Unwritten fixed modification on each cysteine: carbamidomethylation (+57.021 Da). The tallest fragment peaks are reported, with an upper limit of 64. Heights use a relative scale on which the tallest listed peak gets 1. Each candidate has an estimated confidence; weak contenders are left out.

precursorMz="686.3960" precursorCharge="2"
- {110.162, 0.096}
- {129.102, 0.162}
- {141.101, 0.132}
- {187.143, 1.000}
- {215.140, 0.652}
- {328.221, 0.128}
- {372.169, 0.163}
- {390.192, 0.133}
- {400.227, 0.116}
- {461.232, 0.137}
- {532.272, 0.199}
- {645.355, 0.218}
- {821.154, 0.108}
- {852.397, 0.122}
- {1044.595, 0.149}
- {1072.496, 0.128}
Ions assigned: {"187.143": "a2", "215.140": "b2", "645.355": "y6", "532.272": "y5", "129.102": "y1-H2O", "461.232": "y4", "390.192": "y3", "328.221": "b3"}
Top hit: TLIASQILAANEK - 99%
Elemental formula: C60H106N16O20; Monoisotopic mass: 1370.7769 Da; Precursor mass error: +0.4 ppm; Matched intensity: 72%; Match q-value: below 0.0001; Taxon: Streptococcus pneumoniae

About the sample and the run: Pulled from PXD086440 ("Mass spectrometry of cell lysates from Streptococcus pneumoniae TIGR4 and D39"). Species in the dataset: Streptococcus pneumoniae TIGR4 and Streptococcus pneumoniae D39. Cell lysates of Streptococcus pneumoniae strains TIGR4, a TIGR4 prp deletion mutant and D39 were fractionated by size-exclusion chromatography to identify an unknown protease. Protein bands from SDS-PAGE of the collected fractions were excised and identified by LC-MS/MS. Sample details: strain: D39; genotype: wild type; material: cell lysate; extract: size-exclusion fractions 4-5, >10 kDa, SDS-PAGE band. Proteins were subjected to digestion with trypsin. Instrument | Q Exactive HF.